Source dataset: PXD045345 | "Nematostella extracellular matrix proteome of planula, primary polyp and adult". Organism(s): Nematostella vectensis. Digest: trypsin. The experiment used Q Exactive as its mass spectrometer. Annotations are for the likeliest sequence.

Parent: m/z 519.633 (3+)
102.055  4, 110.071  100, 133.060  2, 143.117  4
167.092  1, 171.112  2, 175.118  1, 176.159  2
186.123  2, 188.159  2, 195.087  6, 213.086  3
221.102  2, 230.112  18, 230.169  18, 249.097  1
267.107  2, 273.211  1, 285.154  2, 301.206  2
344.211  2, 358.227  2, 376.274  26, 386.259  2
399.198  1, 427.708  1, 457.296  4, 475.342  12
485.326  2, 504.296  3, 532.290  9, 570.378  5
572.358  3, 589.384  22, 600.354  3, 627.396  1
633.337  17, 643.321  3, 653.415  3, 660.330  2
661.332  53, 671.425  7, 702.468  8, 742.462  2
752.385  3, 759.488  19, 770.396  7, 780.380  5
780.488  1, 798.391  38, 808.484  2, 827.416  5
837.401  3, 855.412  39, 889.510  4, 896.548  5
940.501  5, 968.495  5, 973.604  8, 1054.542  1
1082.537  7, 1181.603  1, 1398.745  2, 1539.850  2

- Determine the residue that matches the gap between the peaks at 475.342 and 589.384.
  Gap: 114.042 | Match: asparagine (N) | Residue mass: 114.043

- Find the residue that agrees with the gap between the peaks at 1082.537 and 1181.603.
  Gap of 99.066 observed, consistent with residue mass 99.068 for valine (V).

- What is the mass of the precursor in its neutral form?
  The m/z less the proton mass (1.00728), all multiplied by 3, is 1555.877 Da.

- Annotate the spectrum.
  376.274: y1 | 475.342: y2 | 589.384: y3 | 702.468: y4 | 759.488: y5 | 896.548: y6 | 301.206: b1 | 358.227: b2 | 532.290: b4 | 661.332: b5 | 798.391: b6 | 855.412: b7 | 968.495: b8 | 1082.537: b9 | 1181.603: b10 | 572.358: y3-NH3 | 742.462: y5-NH3 | 504.296: y7-H2O 2+ | 643.321: b5-H2O | 780.380: b6-H2O | 837.401: b7-H2O | 273.211: a1 | 633.337: a5 | 770.396: a6 | 827.416: a7 | 940.501: a8 | 1054.542: a9 | 143.117: GL-CO internal | 167.092: HG-CO internal | 171.112: GL internal | 195.087: HG internal | 249.097: EH-H2O internal | 267.107: EH internal | 285.154: GLN internal | 102.055: imm(E) | 110.071: imm(H) | 230.169: cleaved tag

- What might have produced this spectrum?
  (tmt)-AGSSEHGLNVK(tmt)
Assignment confidence: 99%

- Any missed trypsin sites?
  The peptide contains none.

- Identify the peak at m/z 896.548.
  The peak at m/z 896.548 is y6: the last 6 residues (HGLNVK), charge 1+.

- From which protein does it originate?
  Uncharacterized protein (NEMVEDRAFT_v1g213955, A7SL33), residues 118 to 128.